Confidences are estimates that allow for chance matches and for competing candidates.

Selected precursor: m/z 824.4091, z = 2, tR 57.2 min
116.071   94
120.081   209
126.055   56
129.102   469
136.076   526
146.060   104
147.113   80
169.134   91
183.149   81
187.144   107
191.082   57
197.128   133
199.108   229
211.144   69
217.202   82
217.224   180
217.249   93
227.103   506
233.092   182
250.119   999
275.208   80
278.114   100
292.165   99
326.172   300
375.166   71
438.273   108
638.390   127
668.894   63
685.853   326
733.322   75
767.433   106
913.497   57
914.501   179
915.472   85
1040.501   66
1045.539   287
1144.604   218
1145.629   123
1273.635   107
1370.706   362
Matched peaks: 147.11 -> y1, 275.21 -> y2, 438.27 -> y3, 638.39 -> y5, 767.43 -> y6, 914.50 -> y7, 1045.54 -> y8, 1144.60 -> y9, 1273.64 -> y10, 1370.71 -> y11, 685.85 -> y11++, 278.11 -> b2, 375.17 -> b3, 129.10 -> y1-H2O, 250.12 -> a2, 199.11 -> int. PE-CO, 227.10 -> int. PE, 292.17 -> int. YK, 326.17 -> int. PEV, 733.32 -> int. PEVMFE, 120.08 -> F immonium, 136.08 -> Y immonium
Match: NYPEVMFESIYKK
Probability correct: 99%
Runners-up: none
Formula: C77H114N16O22S | Bonds covered: 10 of 12 | From protein: Uncharacterized protein (HERILL_LOCUS4192, A0A7R8UJC0) | Protein's organism: Hermetia illucens | Neutral mass: 1646.804 Da

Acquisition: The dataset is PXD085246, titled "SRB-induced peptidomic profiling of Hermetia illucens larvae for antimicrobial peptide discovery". Sample: Hermetia illucens. Keep in mind that nobody digested this sample with a protease before measuring it. These are HCD spectra acquired on Q Exactive HF-X.